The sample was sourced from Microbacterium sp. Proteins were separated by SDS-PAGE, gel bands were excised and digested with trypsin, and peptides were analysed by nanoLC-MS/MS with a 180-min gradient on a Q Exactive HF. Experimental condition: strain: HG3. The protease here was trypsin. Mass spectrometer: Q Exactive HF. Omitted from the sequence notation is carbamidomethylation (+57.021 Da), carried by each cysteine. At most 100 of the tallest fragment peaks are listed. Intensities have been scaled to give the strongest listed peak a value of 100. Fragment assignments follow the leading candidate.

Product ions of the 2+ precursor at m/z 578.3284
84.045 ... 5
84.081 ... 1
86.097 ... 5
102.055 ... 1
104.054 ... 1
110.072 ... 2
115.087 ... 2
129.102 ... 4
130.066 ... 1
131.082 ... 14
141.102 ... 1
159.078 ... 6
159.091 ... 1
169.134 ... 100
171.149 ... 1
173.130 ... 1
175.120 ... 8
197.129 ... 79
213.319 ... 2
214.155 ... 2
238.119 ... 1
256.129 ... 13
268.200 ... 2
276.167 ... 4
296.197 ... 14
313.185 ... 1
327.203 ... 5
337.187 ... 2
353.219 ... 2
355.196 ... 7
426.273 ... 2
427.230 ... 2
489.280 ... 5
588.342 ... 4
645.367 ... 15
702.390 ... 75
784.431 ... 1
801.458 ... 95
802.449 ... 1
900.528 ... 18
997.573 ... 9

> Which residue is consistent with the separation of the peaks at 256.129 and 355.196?
Observed 99.067, residue mass 99.068, matched to valine (V).

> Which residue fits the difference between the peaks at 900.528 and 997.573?
A residue mass of 97.053, that of proline (P), matches the observed gap of 97.045.

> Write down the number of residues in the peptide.
The peptide has 12 residues.

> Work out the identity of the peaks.
m/z 131.082: a2
m/z 159.078: b2
m/z 169.134: int(PV-CO)
m/z 175.120: y1
m/z 197.129: int(PV)
m/z 238.119: b3-H2O
m/z 256.129: b3
m/z 276.167: y2
m/z 296.197: int(PVV)
m/z 313.185: int(VNV)
m/z 327.203: a4
m/z 337.187: b4-H2O
m/z 353.219: int(PVVG)
m/z 355.196: b4
m/z 489.280: y4
m/z 588.342: y5
m/z 645.367: y6
m/z 702.390: y7
m/z 784.431: y8-NH3
m/z 801.458: y8
m/z 900.528: y9
m/z 997.573: y10

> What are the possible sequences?
#1 SAPVVGGVNVTR | confident, 99%

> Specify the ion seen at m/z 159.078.
Peak at m/z 159.078, assigned b2: the first 2 residues (SA), charge 1+.

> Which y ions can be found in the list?
y1, y2, y4, y5, y6, y7, y8, y9 and y10.

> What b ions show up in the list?
b2, b3 and b4.